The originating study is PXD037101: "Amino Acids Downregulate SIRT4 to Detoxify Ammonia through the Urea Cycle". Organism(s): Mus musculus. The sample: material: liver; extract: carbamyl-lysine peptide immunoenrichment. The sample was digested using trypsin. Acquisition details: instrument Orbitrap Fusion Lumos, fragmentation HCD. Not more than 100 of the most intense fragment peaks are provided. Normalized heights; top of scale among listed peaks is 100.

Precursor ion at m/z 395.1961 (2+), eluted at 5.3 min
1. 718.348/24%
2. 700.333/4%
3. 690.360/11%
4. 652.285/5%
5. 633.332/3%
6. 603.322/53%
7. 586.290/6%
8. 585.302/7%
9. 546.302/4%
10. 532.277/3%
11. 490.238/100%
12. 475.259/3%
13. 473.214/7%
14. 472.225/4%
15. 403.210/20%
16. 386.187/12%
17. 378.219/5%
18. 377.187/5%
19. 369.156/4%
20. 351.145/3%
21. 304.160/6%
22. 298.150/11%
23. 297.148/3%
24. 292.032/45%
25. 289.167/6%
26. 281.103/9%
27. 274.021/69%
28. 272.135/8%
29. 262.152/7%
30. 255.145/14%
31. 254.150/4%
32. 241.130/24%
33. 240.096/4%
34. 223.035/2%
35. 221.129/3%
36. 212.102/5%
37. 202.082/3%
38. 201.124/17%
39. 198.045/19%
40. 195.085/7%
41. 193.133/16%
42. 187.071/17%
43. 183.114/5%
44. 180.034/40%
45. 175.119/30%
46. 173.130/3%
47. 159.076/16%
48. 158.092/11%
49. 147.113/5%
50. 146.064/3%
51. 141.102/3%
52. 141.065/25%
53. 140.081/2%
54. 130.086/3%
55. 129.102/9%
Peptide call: ADLSNNR (0.99)
Modified residues: none
Calculated monoisotopic mass: 788.3777 Da
Share of listed intensity explained: 48%
Protein: Beta-glucuronidase (Gusb, P12265)
Protein positions: 49-55
Protein's organism: Mus musculus
Neutral mass: 788.378 Da
Annotation: 158.092 = y1-NH3, 159.076 = a2, 173.130 = internal LS-CO, 175.119 = y1, 183.114 = internal LS-H2O, 187.071 = b2, 201.124 = internal LS, 202.082 = internal SN, 272.135 = y2-NH3, 289.167 = y2, 386.187 = prec-H2O²⁺, 403.210 = y3, 472.225 = y4-H2O, 473.214 = y4-NH3, 490.238 = y4, 585.302 = y5-H2O, 586.290 = y5-NH3, 603.322 = y5, 700.333 = y6-H2O, 718.348 = y6